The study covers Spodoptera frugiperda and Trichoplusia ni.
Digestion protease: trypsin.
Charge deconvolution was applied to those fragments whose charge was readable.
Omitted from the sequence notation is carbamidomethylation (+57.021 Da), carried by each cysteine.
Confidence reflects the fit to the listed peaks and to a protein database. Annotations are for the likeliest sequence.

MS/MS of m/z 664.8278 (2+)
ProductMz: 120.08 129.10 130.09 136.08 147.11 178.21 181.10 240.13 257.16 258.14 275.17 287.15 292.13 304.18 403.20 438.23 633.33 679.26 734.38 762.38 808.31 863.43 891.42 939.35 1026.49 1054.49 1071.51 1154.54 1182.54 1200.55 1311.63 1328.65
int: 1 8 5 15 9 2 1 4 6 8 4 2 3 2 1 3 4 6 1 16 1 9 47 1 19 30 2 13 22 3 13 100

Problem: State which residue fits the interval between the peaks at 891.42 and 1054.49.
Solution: The spacing of 163.07 matches tyrosine (Y), whose residue mass is 163.06.

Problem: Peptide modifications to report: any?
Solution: No, there is none to report.

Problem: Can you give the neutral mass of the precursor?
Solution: That works out to 1327.641 Da: (m/z − 1.00728) × 2.

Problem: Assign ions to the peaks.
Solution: immonium F at 120.08; y1-H2O at 129.10; y1-NH3 at 130.09; immonium Y at 136.08; y1 at 147.11; y2-H2O at 257.16; y2-NH3 at 258.14; y2 at 275.17; b2-NH3 at 287.15; int YQ at 292.13; b2 at 304.18; y3 at 438.23; b5 at 633.33; a6 at 734.38; b6 at 762.38; a7 at 863.43; b7 at 891.42; a8 at 1026.49; b8 at 1054.49; a9 at 1154.54; b9 at 1182.54; p at 1328.65

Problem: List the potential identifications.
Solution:
1) FRLSEEEYQK (prob. 99%)